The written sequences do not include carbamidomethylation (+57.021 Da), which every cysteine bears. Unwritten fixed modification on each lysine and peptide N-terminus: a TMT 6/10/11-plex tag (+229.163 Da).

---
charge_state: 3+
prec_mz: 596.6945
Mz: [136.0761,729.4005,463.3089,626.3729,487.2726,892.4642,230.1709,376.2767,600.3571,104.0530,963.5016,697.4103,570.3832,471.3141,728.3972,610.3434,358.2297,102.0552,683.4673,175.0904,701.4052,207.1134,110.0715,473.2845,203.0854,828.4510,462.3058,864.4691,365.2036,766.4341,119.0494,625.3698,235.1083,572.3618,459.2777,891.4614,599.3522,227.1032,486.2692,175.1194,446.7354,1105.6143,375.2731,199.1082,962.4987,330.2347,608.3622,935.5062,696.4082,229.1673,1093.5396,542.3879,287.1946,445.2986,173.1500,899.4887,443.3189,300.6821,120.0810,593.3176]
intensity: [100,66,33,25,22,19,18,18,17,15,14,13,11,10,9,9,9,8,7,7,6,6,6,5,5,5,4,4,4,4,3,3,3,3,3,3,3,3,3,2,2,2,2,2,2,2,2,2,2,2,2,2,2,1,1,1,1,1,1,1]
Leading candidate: QLVLPELGVHGQLR
ID confidence: probable
Mods: only the fixed ones; Precursor error: -0.2 ppm; Explained intensity: 18%; From protein: Adenylyltransferase and sulfurtransferase MOCS3 (MOCS3, O95396); Position in protein: 66-79; Taxon: Homo sapiens
Interpreted peaks: 175.1194 y1 +R | 473.2845 y4 +GQL | 610.3434 y5 +H | 766.4341 y7 +GV | 1105.6143 y10 +PEL | 358.2297 b1 +Q | 471.3141 b2 +L | 570.3832 b3 +V | 683.4673 b4 +L | 593.3176 y5-NH3 | 330.2347 a1 | 443.3189 a2 | 542.3879 a3 | 102.0552 Imm-E | 110.0715 Imm-H | 230.1709 intact tag

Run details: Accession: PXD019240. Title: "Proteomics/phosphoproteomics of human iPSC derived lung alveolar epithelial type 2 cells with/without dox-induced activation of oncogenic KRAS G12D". Taxonomy: Homo sapiens. Sample details: strain: iPSC line with NKX2-1 GFP and SFTPC tdTomato reporters; material: iPSC-derived alveolar epithelial type 2 cells; genotype: doxycycline-inducible KRAS G12D in AAVS1; extract: whole proteome; tmt mix: doxycycline vs vehicle. Digest: trypsin. MS used: Q Exactive HF-X. Fragment peaks have been charge-reduced to 1+ wherever their charge could be determined.